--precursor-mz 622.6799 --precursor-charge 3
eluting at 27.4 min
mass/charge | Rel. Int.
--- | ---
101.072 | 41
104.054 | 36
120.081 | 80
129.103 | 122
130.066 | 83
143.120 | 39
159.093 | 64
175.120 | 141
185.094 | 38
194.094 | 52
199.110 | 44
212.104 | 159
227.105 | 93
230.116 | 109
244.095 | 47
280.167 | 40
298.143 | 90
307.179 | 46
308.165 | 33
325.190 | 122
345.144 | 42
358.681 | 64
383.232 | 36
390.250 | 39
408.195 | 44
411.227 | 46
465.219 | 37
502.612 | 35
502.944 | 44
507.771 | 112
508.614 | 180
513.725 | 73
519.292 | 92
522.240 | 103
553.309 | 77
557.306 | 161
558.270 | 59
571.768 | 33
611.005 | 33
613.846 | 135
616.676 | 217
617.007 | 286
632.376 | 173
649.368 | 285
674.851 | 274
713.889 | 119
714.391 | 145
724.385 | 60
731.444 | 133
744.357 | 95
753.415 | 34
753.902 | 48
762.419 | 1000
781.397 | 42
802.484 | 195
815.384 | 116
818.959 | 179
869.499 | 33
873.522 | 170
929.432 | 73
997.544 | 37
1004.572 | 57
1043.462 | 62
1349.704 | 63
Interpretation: QTLPEALVGPETARLDR (99%)
Chemical formula: C80H136N24O27 | Bonds covered: 9 of 16 | Precursor neutral mass: 1865.018 Da | Residues the ladder does not order: Q1-T2, G9-A13, R14-D16
Peaks accounted for: 175.120 y1+; 280.167 y4++; 507.771 y9++; 557.306 y10++; 613.846 y11++; 649.368 y12++; 713.889 y13++; 762.419 y14++; 508.614 y14+++; 818.959 y15++; 230.116 b2+; 753.415 b7+; 307.179 y5-NH3++; 714.391 y6-NH3+; 753.902 y14-NH3++; 212.104 b2-H2O+; 325.190 b3-H2O+; 101.072 a1+; 616.676 p-H2O+++; 617.007 p-NH3+++; 199.110 int. PE-CO; 227.105 int. PE; 298.143 int. PEA; 411.227 int. LPEA
Apparently also in the isolation window: TGRNEWANNVGGETMAAVIESRK [z=4] - 390.250 y3+; 519.292 y4+; 558.270 b5+; 632.376 y5+; 731.444 y6+; 802.484 y7+; 815.384 b7+; 873.522 y8+; 929.432 b8+

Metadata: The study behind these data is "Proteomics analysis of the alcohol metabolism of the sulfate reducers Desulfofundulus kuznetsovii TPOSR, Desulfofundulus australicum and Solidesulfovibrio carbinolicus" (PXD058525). The sample: material: cells; genotype: wild type; treatment: electron donor: ethanol; dose: 20 mM; medium: sulfate basal medium with cobalt and vitamin B12; time: mid-exponential phase. Digestion was done with trypsin. Acquired on Orbitrap Exploris 480 with HCD.